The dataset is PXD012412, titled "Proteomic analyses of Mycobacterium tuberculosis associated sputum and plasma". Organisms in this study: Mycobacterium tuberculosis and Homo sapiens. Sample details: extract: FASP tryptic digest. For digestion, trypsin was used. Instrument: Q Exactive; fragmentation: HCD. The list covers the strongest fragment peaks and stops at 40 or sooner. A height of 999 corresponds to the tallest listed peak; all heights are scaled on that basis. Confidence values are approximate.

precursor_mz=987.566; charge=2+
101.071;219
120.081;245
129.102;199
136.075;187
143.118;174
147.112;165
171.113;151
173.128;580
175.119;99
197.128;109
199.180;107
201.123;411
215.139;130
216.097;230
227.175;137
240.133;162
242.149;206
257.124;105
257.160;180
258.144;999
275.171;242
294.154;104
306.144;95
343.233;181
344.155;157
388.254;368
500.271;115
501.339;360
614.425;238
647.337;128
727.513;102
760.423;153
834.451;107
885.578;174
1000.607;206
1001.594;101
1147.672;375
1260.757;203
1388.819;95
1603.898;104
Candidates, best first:
1. TVGLSQQLFDSALLLLQK 99%
Mods: none | Formula: C90H152N22O27 | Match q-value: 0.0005 | Organism: Homo sapiens | Stretches of unproven order: T1-V2, S5-Q6, S11-A12
Fragment ions:
y1: 147.112
y2: 275.171
y3: 388.254
y4: 501.339
y5: 614.425
y6: 727.513
y8: 885.578
y9: 1000.607
y10: 1147.672
y11: 1260.757
y12: 1388.819
y14: 1603.898
b2: 201.123
b3: 258.144
y1-H2O: 129.102
y2-H2O: 257.160
b3-H2O: 240.133
a2: 173.128
GL-CO internal: 143.118
GL internal: 171.113
LL-CO internal: 199.180
SQ internal: 216.097
LL internal: 227.175
QL internal: 242.149
QQ internal: 257.124
SQQ internal: 344.155
Q immonium: 101.071
F immonium: 120.081